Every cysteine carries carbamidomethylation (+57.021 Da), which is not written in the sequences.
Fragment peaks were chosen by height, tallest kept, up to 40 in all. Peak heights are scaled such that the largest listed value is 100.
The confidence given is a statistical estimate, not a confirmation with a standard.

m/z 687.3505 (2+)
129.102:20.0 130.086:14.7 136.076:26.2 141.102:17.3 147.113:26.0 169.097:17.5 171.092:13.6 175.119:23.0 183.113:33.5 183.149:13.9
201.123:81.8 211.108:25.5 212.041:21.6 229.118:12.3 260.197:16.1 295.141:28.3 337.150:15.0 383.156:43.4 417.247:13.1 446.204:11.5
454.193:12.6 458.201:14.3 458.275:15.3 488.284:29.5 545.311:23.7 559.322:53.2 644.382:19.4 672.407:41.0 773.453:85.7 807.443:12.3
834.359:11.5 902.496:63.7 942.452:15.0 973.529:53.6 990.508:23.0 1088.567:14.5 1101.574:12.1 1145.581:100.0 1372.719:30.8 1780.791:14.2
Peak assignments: y11 1145.581, y7 773.453, a2 201.123, y8 902.496, y9 973.529, y5 559.322, b4-18 383.156, y6 672.407, y4 488.284, b2-18 211.108, y1 175.119, y10 1088.567, y3 417.247, b5-18 454.193, b2 229.118
Best candidate: EVGDAETLAALER 99%
PTMs: none
Molecular formula: C57H96N16O23
Mass error: +2.2 ppm
Backbone bonds with an ion: 10 of 12
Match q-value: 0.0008
Precursor neutral mass: 1372.686 Da

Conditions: The sample was digested using trypsin. These are deconvoluted peaks, so an ion of higher charge, the precursor included, can appear at its 1+ m/z.